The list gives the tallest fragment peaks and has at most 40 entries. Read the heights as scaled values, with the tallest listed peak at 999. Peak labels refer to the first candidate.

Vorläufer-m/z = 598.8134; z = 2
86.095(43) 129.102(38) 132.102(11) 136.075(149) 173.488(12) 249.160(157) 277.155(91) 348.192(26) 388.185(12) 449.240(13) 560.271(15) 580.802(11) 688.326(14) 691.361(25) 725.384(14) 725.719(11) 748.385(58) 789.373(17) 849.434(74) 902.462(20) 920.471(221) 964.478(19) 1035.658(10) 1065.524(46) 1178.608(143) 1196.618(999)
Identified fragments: 132.102: y1; 691.361: y6; 748.385: y7; 849.434: y8; 920.471: y9; 277.155: b2; 348.192: b3; 449.240: b4; 964.478: b9; 1065.524: b10; 902.462: y9-H2O; 249.160: a2; 1196.618: parent; 388.185: int. GSKD; 86.095: immonium L/I; 136.075: immonium Y
Matches:
1) YLATGSKDQTI (confident, 99%)
Elemental formula: C52H85N13O19
Intensity explained: 87%
Backbone bonds with an ion: 6 of 10
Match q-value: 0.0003
Taxon: Homo sapiens
Observed mass: 1195.612 Da
Residues whose order the peaks leave open: Y1-L2, S6-Q9

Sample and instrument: The sample was prepared from Homo sapiens. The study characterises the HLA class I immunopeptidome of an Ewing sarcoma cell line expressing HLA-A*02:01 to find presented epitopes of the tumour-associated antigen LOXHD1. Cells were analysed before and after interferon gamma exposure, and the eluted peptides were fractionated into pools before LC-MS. Experimental condition: run type: fraction series; strain: SK-N-MC expressing HLA-A*02:01; material: cells; health: Ewing sarcoma; treatment: untreated; extract: HLA class I peptides (bb7.2 immunoprecipitation); fraction: 3. A protease was not used on the sample before the peptides were measured. Measured on Orbitrap Fusion.